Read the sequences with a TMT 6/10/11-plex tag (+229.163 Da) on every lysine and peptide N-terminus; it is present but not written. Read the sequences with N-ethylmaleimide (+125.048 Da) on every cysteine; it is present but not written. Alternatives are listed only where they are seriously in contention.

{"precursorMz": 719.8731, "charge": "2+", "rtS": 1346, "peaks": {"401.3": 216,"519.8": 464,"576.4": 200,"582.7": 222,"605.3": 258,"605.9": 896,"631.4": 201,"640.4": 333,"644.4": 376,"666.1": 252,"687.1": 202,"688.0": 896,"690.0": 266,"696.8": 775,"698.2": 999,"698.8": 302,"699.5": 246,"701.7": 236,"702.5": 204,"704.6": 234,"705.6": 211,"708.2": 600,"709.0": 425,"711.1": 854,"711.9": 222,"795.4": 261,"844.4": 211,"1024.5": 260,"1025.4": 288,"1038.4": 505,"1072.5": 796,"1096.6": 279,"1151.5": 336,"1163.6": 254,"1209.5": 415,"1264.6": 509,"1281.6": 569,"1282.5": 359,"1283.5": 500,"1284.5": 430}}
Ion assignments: 711.1 is precursor-18^2, 1072.5 is y8, 1264.6 is b8, 1038.4 is b6, 519.8 is b6^2, 644.4 is y5, 1151.5 is b7, 795.4 is b4, 401.3 is y3, 844.4 is y7, 576.4 is b7^2
Potential peptides:
- HCAENEILR | 99%
Calculated mass: 1437.7237 Da
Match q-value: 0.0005
Source protein: Nicotinamide N-methyltransferase (Nnmt, O55239)
Taxon: Mus musculus
Precursor neutral mass: 1437.732 Da
Order not fixed by the main ion series: A3-E4, N5-E6

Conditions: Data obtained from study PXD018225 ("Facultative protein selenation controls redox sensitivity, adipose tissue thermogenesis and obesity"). The sample was taken from Mus musculus. Digest: trypsin. Fragmentation by CID; spectra measured on LTQ Orbitrap Velos. Low-resolution MS/MS; allow 0.5 m/z on fragment masses.